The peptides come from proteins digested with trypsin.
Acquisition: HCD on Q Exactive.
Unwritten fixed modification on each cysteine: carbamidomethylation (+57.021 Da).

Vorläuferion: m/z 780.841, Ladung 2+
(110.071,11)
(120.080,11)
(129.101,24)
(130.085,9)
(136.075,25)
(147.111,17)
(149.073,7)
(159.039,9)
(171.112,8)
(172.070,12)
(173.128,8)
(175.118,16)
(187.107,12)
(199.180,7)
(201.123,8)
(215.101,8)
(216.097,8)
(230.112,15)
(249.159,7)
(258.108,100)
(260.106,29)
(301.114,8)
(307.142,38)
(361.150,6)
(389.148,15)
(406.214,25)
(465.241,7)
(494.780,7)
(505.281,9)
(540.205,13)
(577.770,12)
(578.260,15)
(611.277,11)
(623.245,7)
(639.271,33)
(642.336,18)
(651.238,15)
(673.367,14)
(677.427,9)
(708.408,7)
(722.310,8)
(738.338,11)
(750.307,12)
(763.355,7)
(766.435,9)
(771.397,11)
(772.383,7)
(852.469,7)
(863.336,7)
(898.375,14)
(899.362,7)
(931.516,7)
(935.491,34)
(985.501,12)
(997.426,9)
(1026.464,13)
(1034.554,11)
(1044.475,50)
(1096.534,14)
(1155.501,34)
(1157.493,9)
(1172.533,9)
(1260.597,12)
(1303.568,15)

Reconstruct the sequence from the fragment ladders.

With a charge of 2+, the precursor at m/z 780.841 amounts to 1559.667 Da as a neutral molecule.

y series read C-terminus first; origin at water plus a proton (19.018):
y1 147.111: +128.093 = K
y2 307.142: +160.031 = C(+57.02)
y3 406.214: +99.072 = V
y4 505.281: +99.067 = V
y5 642.336: +137.055 = H
y? 1044.475: +402.139 = a stretch that the mass alone does not identify
y? 1172.533: +128.058 = Q
y? 1303.568: +131.035 = M
The gap from the last y ion to the whole peptide (MH+) is 257.11, which corresponds to possibly A + W, or E + Q (order not shown)

b ions read from the N-terminal end; the starting point is a proton (1.007):
b1 159.039: +158.032 = D with the terminal +43.01
b2 258.108: +99.069 = V
b3 389.148: +131.040 = M

The steps fix [+43.0058]-DVMQ[402.139]HVVCK, where a mass stands for residues that they leave open.

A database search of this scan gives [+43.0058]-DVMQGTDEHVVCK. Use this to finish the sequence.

402.139 = GTDE (calculated 402.139)
Peptide mass: 1559.671 Da (calculated).

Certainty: good
Matched peaks: 147.111 [y1]; 307.142 [y2]; 406.214 [y3]; 505.281 [y4]; 642.336 [y5]; 1044.475 [y9]; 1172.533 [y10]; 1303.568 [y11]; 159.039 [b1]; 258.108 [b2]; 389.148 [b3]; 129.101 [y1-H2O]; 130.085 [y1-NH3]; 1026.464 [y9-H2O]; 1155.501 [y10-NH3]; 577.770 [y10-H2O++]; 578.260 [y10-NH3++]; 230.112 [a2]; 361.150 [a3]; 260.106 [internal MQ]; 465.241 [internal EHVV]; 110.071 [Imm-H]